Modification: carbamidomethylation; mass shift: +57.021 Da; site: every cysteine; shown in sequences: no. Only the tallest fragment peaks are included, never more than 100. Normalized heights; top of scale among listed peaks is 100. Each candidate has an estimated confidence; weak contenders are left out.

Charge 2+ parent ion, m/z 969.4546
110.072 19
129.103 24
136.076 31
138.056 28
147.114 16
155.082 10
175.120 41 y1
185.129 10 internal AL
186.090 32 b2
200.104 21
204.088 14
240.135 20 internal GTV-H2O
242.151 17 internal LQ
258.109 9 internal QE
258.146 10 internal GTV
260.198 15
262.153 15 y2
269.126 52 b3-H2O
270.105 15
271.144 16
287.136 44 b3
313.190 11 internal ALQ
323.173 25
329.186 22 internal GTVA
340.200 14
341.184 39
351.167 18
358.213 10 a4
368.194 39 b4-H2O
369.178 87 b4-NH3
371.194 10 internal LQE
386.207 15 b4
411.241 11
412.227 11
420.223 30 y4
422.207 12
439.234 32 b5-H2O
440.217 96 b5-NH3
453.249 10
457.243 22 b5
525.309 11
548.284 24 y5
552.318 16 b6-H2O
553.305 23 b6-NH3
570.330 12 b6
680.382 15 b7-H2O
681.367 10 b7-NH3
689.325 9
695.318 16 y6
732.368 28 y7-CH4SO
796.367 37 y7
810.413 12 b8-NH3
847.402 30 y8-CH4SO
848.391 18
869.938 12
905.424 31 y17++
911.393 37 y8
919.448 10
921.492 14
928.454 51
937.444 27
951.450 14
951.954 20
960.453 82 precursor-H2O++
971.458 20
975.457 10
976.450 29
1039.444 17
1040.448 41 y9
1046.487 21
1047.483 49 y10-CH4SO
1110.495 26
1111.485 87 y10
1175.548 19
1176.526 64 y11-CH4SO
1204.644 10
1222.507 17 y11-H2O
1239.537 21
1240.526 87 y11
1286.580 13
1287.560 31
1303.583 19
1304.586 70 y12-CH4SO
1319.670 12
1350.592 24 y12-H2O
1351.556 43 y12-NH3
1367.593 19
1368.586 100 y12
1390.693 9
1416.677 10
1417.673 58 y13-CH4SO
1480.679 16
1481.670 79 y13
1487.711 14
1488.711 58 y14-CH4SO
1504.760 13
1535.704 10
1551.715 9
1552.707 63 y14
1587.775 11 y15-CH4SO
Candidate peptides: {"QGTVALQEAQ[+0.9840]DTM[+15.9949]QGTSR": "firm, 98%"}
PTMs: deamidation on Q10 and oxidation on M13
Chemical formula: C76H128N24O33S
Theoretical neutral mass: 1936.8796 Da
Explained intensity: 68%
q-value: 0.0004
Source protein: Laminin subunit beta-3 (LAMB3, Q13751)
Protein's organism: Homo sapiens
Observed mass: 1936.895 Da

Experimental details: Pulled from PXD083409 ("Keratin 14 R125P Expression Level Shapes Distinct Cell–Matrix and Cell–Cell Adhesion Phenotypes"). The sample was taken from Homo sapiens. Recorded for this sample: material: integrin adhesion complexes from keratinocytes; time: 72 h culture; extract: DTBP-crosslinked integrin adhesion complex isolation, in-gel trypsin digestion. Proteins were subjected to digestion with trypsin. Instrument = Q Exactive HF.